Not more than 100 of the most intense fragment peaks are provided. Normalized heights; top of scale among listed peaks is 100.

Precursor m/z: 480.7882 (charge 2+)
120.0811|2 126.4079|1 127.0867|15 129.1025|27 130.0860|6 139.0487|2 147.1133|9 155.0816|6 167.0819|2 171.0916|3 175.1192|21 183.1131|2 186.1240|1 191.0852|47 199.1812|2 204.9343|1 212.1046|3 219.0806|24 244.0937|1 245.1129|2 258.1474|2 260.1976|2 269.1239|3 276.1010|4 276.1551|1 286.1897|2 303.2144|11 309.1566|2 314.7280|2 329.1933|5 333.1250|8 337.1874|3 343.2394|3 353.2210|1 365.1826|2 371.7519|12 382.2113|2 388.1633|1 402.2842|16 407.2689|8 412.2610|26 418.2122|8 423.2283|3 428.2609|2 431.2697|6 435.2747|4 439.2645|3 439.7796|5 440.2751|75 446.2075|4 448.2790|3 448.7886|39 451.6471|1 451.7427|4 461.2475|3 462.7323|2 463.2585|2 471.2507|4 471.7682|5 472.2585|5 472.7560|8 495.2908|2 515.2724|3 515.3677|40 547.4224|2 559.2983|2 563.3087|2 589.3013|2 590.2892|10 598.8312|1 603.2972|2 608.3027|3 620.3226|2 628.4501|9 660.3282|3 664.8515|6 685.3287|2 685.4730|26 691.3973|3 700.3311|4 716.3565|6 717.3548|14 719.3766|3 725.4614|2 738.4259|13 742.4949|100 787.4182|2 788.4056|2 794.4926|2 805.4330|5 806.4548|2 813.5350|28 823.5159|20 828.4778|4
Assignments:
* 175.1192 = y1+
* 303.2144 = y2+
* 402.2842 = y3+
* 515.3677 = y4+
* 628.4501 = y5+
* 314.7280 = y5++
* 685.4730 = y6+
* 343.2394 = y6++
* 742.4949 = y7+
* 371.7519 = y7++
* 813.5350 = y8+
* 407.2689 = y8++
* 219.0806 = b2+
* 276.1010 = b3+
* 333.1250 = b4+
* 446.2075 = b5+
* 559.2983 = b6+
* 286.1897 = y2-NH3+
* 725.4614 = y7-NH3+
* 155.0816 = b2-CH4SO+
* 212.1046 = b3-CH4SO+
* 269.1239 = b4-CH4SO+
* 382.2113 = b5-CH4SO+
* 495.2908 = b6-CH4SO+
* 191.0852 = a2+
* 418.2122 = a5+
* 448.7886 = prec-CH4SO++
Proposed sequence: M[+15.9949]AGGILVKR (99%)
Theoretical neutral mass: 959.5586 Da; Error: +3.4 ppm; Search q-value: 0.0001; Species: Methanococcus maripaludis; Order taken from the database: none

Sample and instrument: Species listed for the study: Nitratidesulfovibrio vulgaris str. Hildenborough and Methanococcus maripaludis S2. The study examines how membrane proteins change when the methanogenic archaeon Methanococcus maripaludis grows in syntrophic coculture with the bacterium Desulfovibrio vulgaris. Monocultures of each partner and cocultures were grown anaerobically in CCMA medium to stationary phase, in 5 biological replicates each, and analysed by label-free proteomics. Conditions of this sample: treatment: monoculture; material: whole cells; medium: CCMA medium, anaerobic, 37 °C; time: stationary phase. The peptides come from proteins digested with trypsin. These are HCD spectra acquired on Orbitrap Exploris 480.